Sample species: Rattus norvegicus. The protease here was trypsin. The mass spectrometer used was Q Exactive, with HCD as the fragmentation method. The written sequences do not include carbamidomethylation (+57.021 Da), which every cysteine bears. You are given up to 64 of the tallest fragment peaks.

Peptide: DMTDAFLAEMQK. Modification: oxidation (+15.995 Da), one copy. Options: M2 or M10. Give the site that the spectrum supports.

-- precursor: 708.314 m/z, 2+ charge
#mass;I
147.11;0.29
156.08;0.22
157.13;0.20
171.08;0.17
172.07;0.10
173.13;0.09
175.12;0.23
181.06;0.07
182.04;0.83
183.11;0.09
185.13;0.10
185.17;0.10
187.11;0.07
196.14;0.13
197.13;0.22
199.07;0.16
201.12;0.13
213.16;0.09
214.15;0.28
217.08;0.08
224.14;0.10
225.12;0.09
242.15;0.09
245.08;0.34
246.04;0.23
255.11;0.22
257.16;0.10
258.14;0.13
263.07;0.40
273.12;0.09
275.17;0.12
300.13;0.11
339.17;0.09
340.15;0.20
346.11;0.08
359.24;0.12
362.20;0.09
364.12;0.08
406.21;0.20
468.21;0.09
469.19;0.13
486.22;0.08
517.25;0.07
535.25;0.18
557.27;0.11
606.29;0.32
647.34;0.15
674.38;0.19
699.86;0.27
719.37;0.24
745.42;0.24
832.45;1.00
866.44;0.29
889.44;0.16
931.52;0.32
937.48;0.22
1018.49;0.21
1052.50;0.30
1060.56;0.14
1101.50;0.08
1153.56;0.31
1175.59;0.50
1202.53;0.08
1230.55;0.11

The site turns out to be M2: DM[Oxidation]TDAFLAEMQK. What is seen for b2 at 263.07, y5 at 606.29 and y10 at 1153.56 fits M2 and does not fit M10.

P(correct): 0.99
Ions assigned:
- 147.11: y1
- 275.17: y2
- 406.21: y3
- 535.25: y4
- 606.29: y5
- 719.37: y6
- 866.44: y7
- 937.48: y8
- 1052.50: y9
- 1153.56: y10
- 263.07: b2
- 364.12: b3
- 257.16: y2-H2O
- 258.14: y2-NH3
- 517.25: y4-H2O
- 199.07: b2-CH4SO
- 346.11: b3-H2O
Another precursor seems to contribute: QLDEVSASIDALR, charge 2, m/z 708.87; its peaks: y1 175.12, b2 242.15, y3 359.24, b4 486.22, y6 674.38, y7 745.42, y8 832.45, y9 931.52, y10 1060.56, y11 1175.59